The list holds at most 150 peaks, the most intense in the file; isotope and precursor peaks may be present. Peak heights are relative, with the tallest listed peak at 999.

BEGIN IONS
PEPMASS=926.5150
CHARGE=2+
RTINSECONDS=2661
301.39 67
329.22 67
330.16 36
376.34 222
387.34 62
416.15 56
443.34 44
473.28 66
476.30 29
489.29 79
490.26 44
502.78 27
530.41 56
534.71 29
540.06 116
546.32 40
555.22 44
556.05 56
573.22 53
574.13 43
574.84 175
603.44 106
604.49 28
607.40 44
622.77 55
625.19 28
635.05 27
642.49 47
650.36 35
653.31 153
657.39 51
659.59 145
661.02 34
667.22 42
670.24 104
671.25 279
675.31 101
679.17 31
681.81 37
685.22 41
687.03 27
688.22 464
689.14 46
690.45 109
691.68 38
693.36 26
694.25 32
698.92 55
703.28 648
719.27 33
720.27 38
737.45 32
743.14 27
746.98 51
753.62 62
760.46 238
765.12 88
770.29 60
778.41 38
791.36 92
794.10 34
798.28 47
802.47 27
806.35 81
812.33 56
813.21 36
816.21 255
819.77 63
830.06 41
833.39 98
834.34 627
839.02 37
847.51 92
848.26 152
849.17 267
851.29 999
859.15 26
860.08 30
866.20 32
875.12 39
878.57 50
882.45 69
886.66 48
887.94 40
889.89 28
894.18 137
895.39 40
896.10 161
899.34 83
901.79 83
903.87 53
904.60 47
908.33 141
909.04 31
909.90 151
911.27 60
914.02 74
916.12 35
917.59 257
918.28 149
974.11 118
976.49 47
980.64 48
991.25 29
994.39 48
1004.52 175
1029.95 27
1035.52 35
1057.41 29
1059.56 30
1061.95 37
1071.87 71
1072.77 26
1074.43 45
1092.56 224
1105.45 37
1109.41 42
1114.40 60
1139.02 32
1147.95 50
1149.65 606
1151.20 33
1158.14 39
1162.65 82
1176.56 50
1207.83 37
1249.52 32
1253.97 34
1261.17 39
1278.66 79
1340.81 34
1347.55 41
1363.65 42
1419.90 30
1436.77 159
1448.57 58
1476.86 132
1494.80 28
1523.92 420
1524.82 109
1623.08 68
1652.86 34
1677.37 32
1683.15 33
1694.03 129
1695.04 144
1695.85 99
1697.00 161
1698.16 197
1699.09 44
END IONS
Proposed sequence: (+229.16)-VSGTEGPFGTSNIK(+229.16)
Est. probability: 0.99
Modified residues: a TMT 6/10/11-plex tag on the N-terminus and a TMT 6/10/11-plex tag on K14
Chemical formula: C76[13C]8H136N18[15N]2O26
Calculated monoisotopic mass: 1851.0144 Da
Intensity explained: 30%
Backbone bonds with an ion: 12 of 13
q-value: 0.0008
Marked peaks: 703.28 (b5), 1149.65 (y9), 1523.92 (y13), 917.59 (prec-18^2+), 760.46 (b6), 1092.56 (y8), 376.34 (y1), 1004.52 (b8), 1436.77 (y12), 1476.86 (b13), 690.45 (y4), 1524.82 (y13 iso1), 603.44 (y3), 675.31 (a5), 791.36 (y5), 1162.65 (b10), 489.29 (y2), 1278.66 (y10), 329.22 (b1), 301.39 (a1), 473.28 (b3), 416.15 (b2), 1363.65 (b12), 546.32 (a4), 1249.52 (b11), 604.49 (y3 iso1)

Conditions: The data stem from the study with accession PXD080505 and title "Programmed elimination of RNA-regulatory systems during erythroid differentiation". The study's record names Homo sapiens and Mus musculus. Sorted reticulocytes lysed in urea, reduced/alkylated, chloroform-methanol precipitated, Trypsin/LysC digested, TMT labeled, pooled, basic pH reversed-phase fractionated (12 fractions), nanoLC on Accucore C18, Orbitrap Lumos/Ascend with FAIMS in SPS-MS3 mode. Sample conditions: material: sorted blood reticulocytes; method: TMT multiplexed, SPS-MS3 with FAIMS; fraction: BPRP fraction 09. Cleaved with trypsin. These are CID spectra. Expect fragment mass errors of up to 0.5 m/z.